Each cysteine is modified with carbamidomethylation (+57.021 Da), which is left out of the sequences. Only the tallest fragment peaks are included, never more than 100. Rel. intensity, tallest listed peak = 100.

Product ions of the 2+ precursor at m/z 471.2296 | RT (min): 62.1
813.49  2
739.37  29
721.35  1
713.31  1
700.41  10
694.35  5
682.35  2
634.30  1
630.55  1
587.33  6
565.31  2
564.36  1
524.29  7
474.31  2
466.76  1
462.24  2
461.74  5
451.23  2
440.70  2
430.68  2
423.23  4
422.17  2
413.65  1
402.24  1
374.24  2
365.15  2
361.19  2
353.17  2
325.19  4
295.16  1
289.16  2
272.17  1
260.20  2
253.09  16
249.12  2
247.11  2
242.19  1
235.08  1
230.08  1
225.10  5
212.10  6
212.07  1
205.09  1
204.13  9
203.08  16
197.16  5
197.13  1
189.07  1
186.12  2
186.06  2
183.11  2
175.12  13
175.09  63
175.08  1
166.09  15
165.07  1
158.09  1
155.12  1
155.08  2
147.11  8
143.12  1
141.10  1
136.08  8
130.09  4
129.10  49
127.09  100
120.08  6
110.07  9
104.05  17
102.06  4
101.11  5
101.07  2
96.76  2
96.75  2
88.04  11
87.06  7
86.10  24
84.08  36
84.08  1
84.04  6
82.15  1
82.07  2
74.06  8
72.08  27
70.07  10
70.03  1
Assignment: AMGGTTTFR
Reliability: 98%
Mods: none; Molecular formula: C39H64N12O13S; Precursor error: +1.1 ppm; Matched intensity: 26%; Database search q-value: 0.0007; Residues the ladder does not order: A1-M2, G4-T5, T7-F8
Explained peaks: 74.06 [T immonium], 104.05 [M immonium], 120.08 [F immonium], 158.09 [y1-NH3], 175.09 [a2], 175.12 [y1], 203.08 [b2], 423.23 [y3], 524.29 [y4], 682.35 [y6], 739.37 [y7]

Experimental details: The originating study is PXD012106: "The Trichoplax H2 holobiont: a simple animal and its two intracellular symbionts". organism=Trichoplax sp. H2. The sample: material: whole animals. Peptides were produced with trypsin as the protease. Spectra from Q Exactive, fragmentation method HCD.